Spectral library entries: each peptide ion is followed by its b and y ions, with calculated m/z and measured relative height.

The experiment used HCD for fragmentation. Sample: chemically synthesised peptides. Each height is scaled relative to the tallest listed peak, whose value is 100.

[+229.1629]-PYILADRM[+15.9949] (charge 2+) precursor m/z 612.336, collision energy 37
* 902.518 [100.0] b6
* 897.450 [4.0] y7
* 787.492 [41.0] b5
* 734.387 [4.0] y6
* 716.454 [66.0] b4
* 621.302 [4.0] y5
* 603.370 [89.0] b3
* 529.813 [25.0] b7++
* 508.218 [3.0] y4
* 490.286 [42.0] b2
* 327.223 [3.0] b1
* 322.154 [17.0] y2
* 166.053 [19.0] y1

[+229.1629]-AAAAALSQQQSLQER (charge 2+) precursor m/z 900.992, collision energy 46
* 1500.776 [1.0] y14
* 1429.739 [1.0] y13
* 1358.702 [2.0] y12
* 1287.665 [2.0] y11
* 1216.628 [2.0] y10
* 1103.544 [3.0] y9
* 1041.589 [2.0] b9
* 1016.512 [2.0] y8
* 913.530 [3.0] b8
* 888.453 [3.0] y7
* 785.472 [11.0] b7
* 760.395 [4.0] y6
* 698.440 [27.0] b6
* 632.336 [8.0] y5
* 585.356 [98.0] b5
* 545.304 [8.0] y4
* 514.319 [100.0] b4
* 443.282 [88.0] b3
* 432.220 [7.0] y3
* 372.244 [91.0] b2
* 304.162 [9.0] y2
* 301.207 [94.0] b1
* 175.119 [58.0] y1

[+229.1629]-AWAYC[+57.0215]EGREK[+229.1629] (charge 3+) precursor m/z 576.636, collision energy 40
* 1427.694 [3.0] y9
* 1241.615 [13.0] y8
* 1170.578 [13.0] y7
* 1067.482 [6.0] b7
* 1010.460 [11.0] b6
* 1007.514 [12.0] y6
* 881.418 [13.0] b5
* 847.484 [5.0] y5
* 721.387 [48.0] b4
* 718.441 [7.0] y4
* 714.351 [35.0] y9++
* 676.816 [2.0] b9++
* 661.419 [2.0] y3
* 621.311 [23.0] y8++
* 612.295 [8.0] b8++
* 585.792 [11.0] y7++
* 558.324 [100.0] b3
* 505.318 [46.0] y2
* 504.261 [4.0] y6++
* 487.287 [53.0] b2
* 424.245 [6.0] y5++
* 376.276 [44.0] y1
* 359.724 [57.0] y4++
* 331.213 [3.0] y3++
* 301.207 [60.0] b1

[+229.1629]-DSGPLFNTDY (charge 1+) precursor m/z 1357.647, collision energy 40
* 1176.573 [5.0] b9
* 960.499 [12.0] b7
* 846.456 [15.0] b6
* 699.387 [63.0] b5
* 586.303 [63.0] b4
* 489.251 [100.0] b3
* 432.229 [63.0] b2
* 345.197 [97.0] b1

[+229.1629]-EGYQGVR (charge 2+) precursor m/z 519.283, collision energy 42
* 863.446 [14.0] b6
* 764.378 [67.0] b5
* 707.356 [32.0] b4
* 679.352 [50.0] y6
* 579.298 [41.0] b3
* 416.234 [25.0] b2
* 359.213 [21.0] b1
* 331.209 [19.0] y3
* 274.187 [8.0] y2
* 175.119 [100.0] y1

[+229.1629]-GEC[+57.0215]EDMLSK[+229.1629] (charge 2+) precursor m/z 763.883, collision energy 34
* 1240.575 [2.0] y8
* 1151.491 [6.0] b8
* 1111.532 [5.0] y7
* 1064.459 [16.0] b7
* 951.375 [29.0] b6
* 822.459 [8.0] y5
* 820.334 [100.0] b5
* 707.432 [26.0] y4
* 705.307 [13.0] b4
* 576.392 [14.0] y3
* 576.265 [11.0] b3
* 463.308 [32.0] y2
* 416.234 [20.0] b2
* 376.276 [23.0] y1
* 287.192 [10.0] b1